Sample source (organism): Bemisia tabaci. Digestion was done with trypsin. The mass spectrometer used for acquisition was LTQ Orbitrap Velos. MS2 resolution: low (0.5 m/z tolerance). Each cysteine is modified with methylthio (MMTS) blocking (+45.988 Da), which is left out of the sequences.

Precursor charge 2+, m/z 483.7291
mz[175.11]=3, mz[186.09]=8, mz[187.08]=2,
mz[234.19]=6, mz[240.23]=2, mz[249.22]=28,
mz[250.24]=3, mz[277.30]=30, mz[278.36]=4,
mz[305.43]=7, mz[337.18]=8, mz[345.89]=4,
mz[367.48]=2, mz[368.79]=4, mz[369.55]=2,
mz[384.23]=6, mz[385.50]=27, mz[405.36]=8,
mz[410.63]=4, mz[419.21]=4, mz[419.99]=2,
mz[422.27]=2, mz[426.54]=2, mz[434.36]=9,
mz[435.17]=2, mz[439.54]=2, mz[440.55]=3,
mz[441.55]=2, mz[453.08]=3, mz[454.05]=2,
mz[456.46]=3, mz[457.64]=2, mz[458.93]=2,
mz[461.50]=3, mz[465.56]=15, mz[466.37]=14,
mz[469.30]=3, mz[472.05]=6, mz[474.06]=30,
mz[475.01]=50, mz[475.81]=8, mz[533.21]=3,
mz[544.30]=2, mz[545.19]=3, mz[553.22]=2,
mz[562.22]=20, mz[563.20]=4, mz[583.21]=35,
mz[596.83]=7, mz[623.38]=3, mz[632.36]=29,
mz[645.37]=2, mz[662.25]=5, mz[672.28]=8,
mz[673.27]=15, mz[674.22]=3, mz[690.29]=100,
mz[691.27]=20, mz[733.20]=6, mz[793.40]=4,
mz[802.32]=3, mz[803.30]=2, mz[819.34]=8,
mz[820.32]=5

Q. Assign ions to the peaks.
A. 234.19 is y2 | 305.43 is y3 | 434.36 is y4 | 562.22 is y5 | 690.29 is y6 | 819.34 is y7 | 277.30 is b2 | 405.36 is b3 | 533.21 is b4 | 662.25 is b5 | 544.30 is y5-18 | 673.27 is y6-17 | 249.22 is a2 | 475.01 is p-18(2+) | 435.17 is y4 isotope | 563.20 is y5 isotope | 674.22 is y6-17 isotope | 691.27 is y6 isotope

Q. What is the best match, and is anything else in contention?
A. FEQQEASK
Estimated probability: 99%